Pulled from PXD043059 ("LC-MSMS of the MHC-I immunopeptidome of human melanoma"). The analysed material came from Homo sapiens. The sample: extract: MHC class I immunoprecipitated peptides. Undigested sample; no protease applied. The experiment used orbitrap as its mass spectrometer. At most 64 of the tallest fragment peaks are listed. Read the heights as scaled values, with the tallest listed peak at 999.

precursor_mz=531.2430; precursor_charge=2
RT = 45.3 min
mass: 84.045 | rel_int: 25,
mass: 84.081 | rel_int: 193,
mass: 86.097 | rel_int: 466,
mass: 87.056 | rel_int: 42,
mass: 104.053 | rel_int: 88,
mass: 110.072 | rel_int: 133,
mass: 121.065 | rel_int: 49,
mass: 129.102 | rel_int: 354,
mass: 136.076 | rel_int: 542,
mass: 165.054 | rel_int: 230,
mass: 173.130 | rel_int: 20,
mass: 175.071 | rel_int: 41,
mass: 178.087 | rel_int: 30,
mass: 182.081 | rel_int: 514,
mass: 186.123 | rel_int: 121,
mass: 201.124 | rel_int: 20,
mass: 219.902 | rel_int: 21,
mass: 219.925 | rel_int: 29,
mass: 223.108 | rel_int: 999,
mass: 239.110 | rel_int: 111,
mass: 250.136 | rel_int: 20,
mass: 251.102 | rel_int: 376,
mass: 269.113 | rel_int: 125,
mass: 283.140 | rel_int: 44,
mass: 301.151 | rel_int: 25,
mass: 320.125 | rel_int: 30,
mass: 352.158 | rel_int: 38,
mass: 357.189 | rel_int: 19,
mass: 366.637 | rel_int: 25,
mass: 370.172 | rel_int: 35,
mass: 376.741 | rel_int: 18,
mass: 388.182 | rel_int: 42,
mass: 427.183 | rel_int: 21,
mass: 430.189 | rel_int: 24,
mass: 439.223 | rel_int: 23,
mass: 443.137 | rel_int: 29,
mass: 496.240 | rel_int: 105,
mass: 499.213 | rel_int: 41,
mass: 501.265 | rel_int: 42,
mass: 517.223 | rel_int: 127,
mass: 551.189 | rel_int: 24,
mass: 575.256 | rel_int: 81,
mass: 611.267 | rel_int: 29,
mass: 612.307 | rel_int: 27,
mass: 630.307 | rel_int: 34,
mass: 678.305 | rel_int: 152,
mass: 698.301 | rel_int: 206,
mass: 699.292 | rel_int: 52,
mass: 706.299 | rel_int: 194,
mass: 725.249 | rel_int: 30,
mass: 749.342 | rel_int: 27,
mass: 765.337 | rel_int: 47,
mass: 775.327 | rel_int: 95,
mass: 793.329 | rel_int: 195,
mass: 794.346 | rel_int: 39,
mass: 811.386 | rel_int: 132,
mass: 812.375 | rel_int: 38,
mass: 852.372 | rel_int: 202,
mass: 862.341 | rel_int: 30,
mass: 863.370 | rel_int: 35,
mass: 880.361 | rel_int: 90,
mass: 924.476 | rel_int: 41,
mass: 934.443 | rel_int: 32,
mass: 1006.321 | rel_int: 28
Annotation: [(84.045, "imm. E-H2O"), (84.081, "imm. K-NH3"), (86.097, "imm. L/I"), (136.076, "imm. Y"), (173.130, "internal IS-CO"), (182.081, "y1+"), (186.123, "internal GK"), (201.124, "internal IS"), (223.108, "a2+"), (251.102, "b2+"), (301.151, "internal DGK"), (388.182, "internal SDGK"), (439.223, "y3+"), (496.240, "y4+"), (611.267, "y5+"), (698.301, "y6+"), (811.386, "y7+"), (863.370, "b8-NH3+")]
Leading candidate: SYISDGKEY (99%)
Elemental formula: C47H68N10O18
Monoisotopic mass: 1060.4713 Da
Matched intensity: 55%
Cleavages seen: 6 of 8
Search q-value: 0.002
Protein match: Cation-independent mannose-6-phosphate receptor (IGF2R, P11717)
Precursor neutral mass: 1060.471 Da
Stretches of unproven order: S1-Y2, K7-E8